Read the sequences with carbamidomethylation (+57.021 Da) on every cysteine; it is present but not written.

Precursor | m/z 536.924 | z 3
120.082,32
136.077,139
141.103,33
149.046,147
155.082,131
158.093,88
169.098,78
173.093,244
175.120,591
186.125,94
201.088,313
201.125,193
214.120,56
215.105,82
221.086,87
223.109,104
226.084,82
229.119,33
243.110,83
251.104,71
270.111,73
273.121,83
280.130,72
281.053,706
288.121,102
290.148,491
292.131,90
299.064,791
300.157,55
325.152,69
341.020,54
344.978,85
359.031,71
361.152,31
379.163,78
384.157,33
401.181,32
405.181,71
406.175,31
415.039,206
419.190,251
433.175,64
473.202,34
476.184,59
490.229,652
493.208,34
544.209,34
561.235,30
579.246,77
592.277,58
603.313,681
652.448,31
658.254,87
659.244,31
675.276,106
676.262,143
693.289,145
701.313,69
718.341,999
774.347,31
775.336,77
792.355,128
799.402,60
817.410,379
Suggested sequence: AESYQNVVDLAEDR (99%)
Elemental formula: C67H105N19O27
Matched intensity: 70%
Bonds covered: 11 of 13
Precursor neutral mass: 1607.750 Da
Order not fixed by the main ion series: A1-E2, Y4-Q5
Fragment annotation: 175.120 [y_1]; 290.148 [y_2]; 419.190 [y_3]; 490.229 [y_4]; 603.313 [y_5]; 718.341 [y_6]; 817.410 [y_7]; 201.088 [b_2]; 288.121 [b_3]; 579.246 [b_5]; 693.289 [b_6]; 792.355 [b_7]; 158.093 [y_1-NH3]; 273.121 [y_2-NH3]; 401.181 [y_3-H2O]; 473.202 [y_4-NH3]; 701.313 [y_6-NH3]; 799.402 [y_7-H2O]; 270.111 [b_3-H2O]; 433.175 [b_4-H2O]; 561.235 [b_5-H2O]; 675.276 [b_6-H2O]; 676.262 [b_6-NH3]; 774.347 [b_7-H2O]; 775.336 [b_7-NH3]; 173.093 [a_2]; 186.125 [int(NV-CO)]; 201.125 [int(DL-CO)]; 214.120 [int(NV)]; 215.105 [int(VD)]; 223.109 [int(SY-CO)]; 229.119 [int(DL)]; 243.110 [int(QN)]; 251.104 [int(SY)]; 292.131 [int(YQ)]; 300.157 [int(DLA)]; 361.152 [int(SYQ-H2O)]; 379.163 [int(SYQ)]; 406.175 [int(YQN)]; 493.208 [int(SYQN)]; 136.077 [immonium Y]

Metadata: This sample is of Homo sapiens origin. The peptide ions were fragmented by HCD.